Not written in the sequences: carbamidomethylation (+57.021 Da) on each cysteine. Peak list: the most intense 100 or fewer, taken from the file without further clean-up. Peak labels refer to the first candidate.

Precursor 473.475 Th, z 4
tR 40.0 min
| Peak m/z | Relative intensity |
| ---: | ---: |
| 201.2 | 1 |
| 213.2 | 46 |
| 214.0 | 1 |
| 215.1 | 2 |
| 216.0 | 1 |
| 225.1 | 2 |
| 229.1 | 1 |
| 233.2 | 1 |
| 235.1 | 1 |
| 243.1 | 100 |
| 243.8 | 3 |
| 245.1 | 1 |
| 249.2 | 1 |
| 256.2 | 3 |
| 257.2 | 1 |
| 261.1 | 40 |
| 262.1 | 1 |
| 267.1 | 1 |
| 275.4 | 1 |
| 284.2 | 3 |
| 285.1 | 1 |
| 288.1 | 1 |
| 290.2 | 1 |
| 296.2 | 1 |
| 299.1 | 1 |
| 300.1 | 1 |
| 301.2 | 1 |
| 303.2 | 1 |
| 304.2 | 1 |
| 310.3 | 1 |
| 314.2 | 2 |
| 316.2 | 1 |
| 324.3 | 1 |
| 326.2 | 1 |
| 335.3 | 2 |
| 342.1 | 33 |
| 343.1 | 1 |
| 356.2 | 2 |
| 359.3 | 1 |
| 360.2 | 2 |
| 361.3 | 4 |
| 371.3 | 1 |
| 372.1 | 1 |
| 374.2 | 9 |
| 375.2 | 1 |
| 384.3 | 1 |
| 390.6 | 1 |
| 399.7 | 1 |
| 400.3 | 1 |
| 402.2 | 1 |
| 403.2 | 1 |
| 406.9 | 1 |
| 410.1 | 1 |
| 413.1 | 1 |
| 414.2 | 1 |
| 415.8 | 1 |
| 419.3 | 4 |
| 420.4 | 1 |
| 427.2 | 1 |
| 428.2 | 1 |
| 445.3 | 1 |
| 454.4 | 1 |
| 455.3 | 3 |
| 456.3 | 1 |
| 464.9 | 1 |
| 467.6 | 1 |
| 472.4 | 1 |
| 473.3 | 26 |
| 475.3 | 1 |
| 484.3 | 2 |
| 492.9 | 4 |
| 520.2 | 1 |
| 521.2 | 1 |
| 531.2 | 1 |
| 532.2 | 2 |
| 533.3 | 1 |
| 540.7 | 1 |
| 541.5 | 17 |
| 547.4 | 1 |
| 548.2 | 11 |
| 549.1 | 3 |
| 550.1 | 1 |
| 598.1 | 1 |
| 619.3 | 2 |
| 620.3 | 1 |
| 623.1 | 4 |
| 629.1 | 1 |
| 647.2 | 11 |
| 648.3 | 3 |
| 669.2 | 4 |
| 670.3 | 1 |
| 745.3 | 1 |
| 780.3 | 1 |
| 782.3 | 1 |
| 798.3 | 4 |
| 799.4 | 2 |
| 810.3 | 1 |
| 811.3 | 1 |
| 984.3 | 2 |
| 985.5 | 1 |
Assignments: 532.2 y4, 669.2 y5 +H, 798.3 y6 +E, 984.3 y7 +W, 492.9 y7++, 541.5 y8++ +P, 361.3 y8+++, 623.1 y9++ +Y, 419.3 b3 +RFD, 548.2 b4 +E, 647.2 b5 +V, 619.3 a5, 420.4 b3 isotope, 533.3 y4 isotope, 549.1 b4 isotope, 648.3 b5 isotope, 670.3 y5 isotope, 799.4 y6 isotope, 985.5 y7 isotope
Possible identities:
1. RFDEVYPWEHELDR [99%]
Chemical formula: C86H119N23O26
Calculated monoisotopic mass: 1889.8697 Da
Matched intensity: 20%
Protein match: UPF0047 protein YugU (yugU, O05243)
Residues: 64-77
Order not shown by the fragments: R1-D3, E11-R14

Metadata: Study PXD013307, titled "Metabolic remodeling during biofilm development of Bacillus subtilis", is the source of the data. Material from Bacillus subtilis subsp. subtilis NCIB 3610 = ATCC 6051 = DSM 10 was analysed. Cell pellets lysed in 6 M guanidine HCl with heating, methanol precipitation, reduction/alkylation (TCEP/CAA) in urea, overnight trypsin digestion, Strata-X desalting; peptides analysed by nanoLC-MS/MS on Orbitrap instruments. Sample details: strain: NCIB 3610; material: pellicle biofilm cells; time: 32 h. Proteolysis: trypsin. MS/MS fragmentation: HCD. Fragment masses are of low resolution, good to about 0.5 m/z.